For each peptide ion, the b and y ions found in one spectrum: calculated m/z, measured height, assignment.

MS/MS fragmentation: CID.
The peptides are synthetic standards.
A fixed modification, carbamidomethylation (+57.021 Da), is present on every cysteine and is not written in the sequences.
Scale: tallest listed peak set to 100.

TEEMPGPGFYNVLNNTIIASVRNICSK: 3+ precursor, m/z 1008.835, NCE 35
360.140 5 b3
491.181 4 b4
851.967 4 y15^2
958.523 7 y17^2
1040.054 9 y18^2
1113.589 4 y19^2
1190.626 13 y21^2
1219.136 9 y22^2
1259.623 4 b23^2
1267.663 100 y23^2
1333.183 5 y24^2
1397.704 2 y25^2

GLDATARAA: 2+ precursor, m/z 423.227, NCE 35
161.092 12 y2
171.113 31 b2
245.143 3 y5^2
286.140 34 b3
317.193 22 y3
338.175 12 y7^2
343.185 3 b7^2
357.177 50 b4
378.704 41 b8^2
388.230 81 y4
458.225 50 b5
489.278 91 y5
529.262 12 b6
560.315 41 y6
675.342 100 y7
685.363 38 b7
756.400 16 b8

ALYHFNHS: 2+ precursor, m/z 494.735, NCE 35
185.128 9 b2
243.109 7 y2
252.614 1 y4^2
321.143 16 y5^2
348.192 7 b3
357.152 7 y3
402.675 100 y6^2
442.214 78 b7^2
459.217 16 y7^2
485.251 97 b4
504.220 21 y4
632.319 9 b5
641.279 42 y5
746.362 12 b6
804.342 31 y6

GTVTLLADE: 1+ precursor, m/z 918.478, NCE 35
334.124 2 y3
447.209 9 y4
472.277 15 b5
560.293 15 y5
585.361 55 b6
656.398 85 b7
661.340 25 y6
760.409 6 y7
771.425 100 b8
861.456 6 y8

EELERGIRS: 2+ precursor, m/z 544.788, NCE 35
259.092 3 b2
262.151 3 y2
294.682 21 y5^2
359.204 2 y6^2
372.177 9 b3
375.235 2 y3
415.746 48 y7^2
432.257 18 y4
480.267 41 y8^2
492.267 56 b8^2
501.219 100 b4
588.358 2 y5
657.320 6 b5
827.426 5 b7

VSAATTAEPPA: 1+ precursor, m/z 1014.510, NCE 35
284.160 4 y3
413.203 1 y4
484.240 3 y5
531.277 4 b6
585.288 3 y6
602.314 4 b7
686.336 5 y7
731.357 100 b8
828.410 9 y9

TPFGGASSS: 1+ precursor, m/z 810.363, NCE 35
280.114 1 y3
346.176 22 b3
403.198 13 b4
408.173 6 y5
460.219 25 b5
465.194 28 y6
531.256 100 b6
612.262 51 y7
618.288 57 b7
705.320 43 b8
709.315 35 y8

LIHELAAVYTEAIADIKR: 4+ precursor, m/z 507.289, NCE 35
175.119 1 y1
208.653 7 y3^2
227.175 1 b2
262.833 1 y7^3
301.685 3 y5^2
303.214 3 y2
339.203 6 b6^2
339.529 6 y9^3
358.227 4 y6^2
364.234 4 b3
374.721 10 b7^2
393.745 63 y7^2
416.298 4 y3
424.255 24 b8^2
426.907 25 y11^3
450.586 16 y12^3
458.267 17 y8^2
474.265 3 y13^3
493.277 5 b4
531.325 3 y4
556.311 5 b10^2
590.322 100 y10^2
600.660 7 y16^3
602.362 8 y5
606.361 3 b5
620.832 2 b11^2
638.355 29 y17^3
639.856 28 y11^2
656.351 2 b12^2
675.375 9 y12^2
677.398 13 b6
710.893 2 y13^2
715.446 3 y6
748.435 32 b7
786.483 4 y7
847.504 17 b8
1010.567 1 b9

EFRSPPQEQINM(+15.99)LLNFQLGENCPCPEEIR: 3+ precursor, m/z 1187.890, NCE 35
402.189 2 y6^2
417.246 5 y3
421.711 2 b7^2
433.219 4 b3
450.716 3 y7^2
486.233 4 b8^2
520.251 7 b4
530.731 3 y8^2
546.288 3 y4
550.262 3 b9^2
587.753 28 y9^2
606.804 3 b10^2
617.304 5 b5
643.341 34 y5
652.274 1 y10^2
663.826 4 b11^2
680.785 5 y11^2
714.357 4 b6
737.327 6 y12^2
793.885 10 b13^2
801.356 8 y13^2
803.372 13 y6
842.416 14 b7
850.427 18 b14^2
874.890 7 y14^2
900.424 100 y7
907.449 16 b15^2
931.912 9 y15^2
971.458 28 b8
980.983 16 b16^2
988.454 22 y16^2
1044.996 35 y17^2
1060.455 59 y8
1099.517 20 b9
1101.554 56 b18^2
1118.513 14 y18^2
1130.065 11 b19^2
1174.498 29 y9
1175.535 17 y19^2
1194.586 10 b20^2
1212.601 18 b10
1232.077 5 y20^2
1251.608 15 b21^2
1303.541 21 y10
1326.644 13 b11
1331.623 34 b22^2
1360.562 73 y11
1380.149 6 b23^2
1424.657 4 y23^2
1460.165 8 b24^2
1473.646 38 y12
1508.691 4 b25^2
1521.709 19 y25^2
1565.226 8 y26^2
1573.212 7 b26^2
1586.763 14 b13
1601.705 17 y13
1637.734 10 b27^2
1643.276 9 y27^2
1694.276 5 b28^2
1699.847 14 b14
1716.810 2 y28^2
1748.773 8 y14
1813.890 4 b15
1862.816 12 y15
1960.959 5 b16
1975.900 4 y16

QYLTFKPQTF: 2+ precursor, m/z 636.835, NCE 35
267.134 14 y2
292.129 16 b2
391.216 3 b6^2
405.213 22 b3
434.732 2 y7^2
439.742 1 b7^2
491.274 10 y8^2
492.245 33 y4
503.771 3 b8^2
506.261 13 b4
554.295 27 b9^2
572.805 5 y9^2
620.340 100 y5
653.329 7 b5
767.409 48 y6
781.424 10 b6
868.456 52 y7
981.540 30 y8
1006.536 7 b8
1107.583 3 b9
1144.604 2 y9

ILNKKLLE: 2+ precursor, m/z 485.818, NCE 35
148.060 8 y1
227.175 32 b2
261.145 18 y2
299.208 2 b5^2
315.713 2 y5^2
341.218 8 b3
355.750 8 b6^2
372.734 56 y6^2
374.229 4 y3
412.292 48 b7^2
429.276 94 y7^2
469.313 19 b4
502.324 14 y4
597.408 57 b5
630.419 17 y5
710.492 31 b6
744.461 100 y6
823.576 19 b7
857.545 10 y7